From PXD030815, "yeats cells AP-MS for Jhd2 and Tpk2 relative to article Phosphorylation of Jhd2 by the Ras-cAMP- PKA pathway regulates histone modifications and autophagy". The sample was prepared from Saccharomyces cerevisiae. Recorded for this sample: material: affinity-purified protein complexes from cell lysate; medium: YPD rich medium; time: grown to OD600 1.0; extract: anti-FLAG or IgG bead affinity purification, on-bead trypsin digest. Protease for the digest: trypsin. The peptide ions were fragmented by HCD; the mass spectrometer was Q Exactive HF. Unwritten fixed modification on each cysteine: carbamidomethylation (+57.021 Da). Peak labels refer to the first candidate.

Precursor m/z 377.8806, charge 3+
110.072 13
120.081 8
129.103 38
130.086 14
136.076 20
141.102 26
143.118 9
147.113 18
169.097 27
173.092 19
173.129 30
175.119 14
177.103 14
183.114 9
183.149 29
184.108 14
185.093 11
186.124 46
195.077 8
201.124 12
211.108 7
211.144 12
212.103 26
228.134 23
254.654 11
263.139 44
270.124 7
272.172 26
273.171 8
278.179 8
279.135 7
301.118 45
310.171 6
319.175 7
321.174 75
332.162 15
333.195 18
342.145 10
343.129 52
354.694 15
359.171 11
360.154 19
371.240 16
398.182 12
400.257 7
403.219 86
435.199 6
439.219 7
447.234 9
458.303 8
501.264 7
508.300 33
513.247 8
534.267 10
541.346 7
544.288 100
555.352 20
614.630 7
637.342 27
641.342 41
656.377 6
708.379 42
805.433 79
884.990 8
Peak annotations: 110.072 [immonium H], 175.119 [y1], 186.124 [y3++], 211.108 [b2-NH3], 228.134 [b2], 254.654 [y4++], 272.172 [y2], 319.175 [y5++], 354.694 [y6++], 371.240 [y3], 403.219 [y7++], 435.199 [int(PAEH)], 501.264 [y9-NH3++], 508.300 [y4], 534.267 [int(PAEHV)], 637.342 [y5], 708.379 [y6], 805.433 [y7]
Likeliest peptide: INVPAEHVPR - 99%
Modifications: none
Elemental formula: C50H82N16O14
Error: +0.3 ppm
Explained intensity: 34%
Cleavages seen: 8 of 9
From protein: Protein SCP160 (SCP160, P06105)
Measured neutral mass: 1130.620 Da
Order not fixed by the main ion series: I1-N2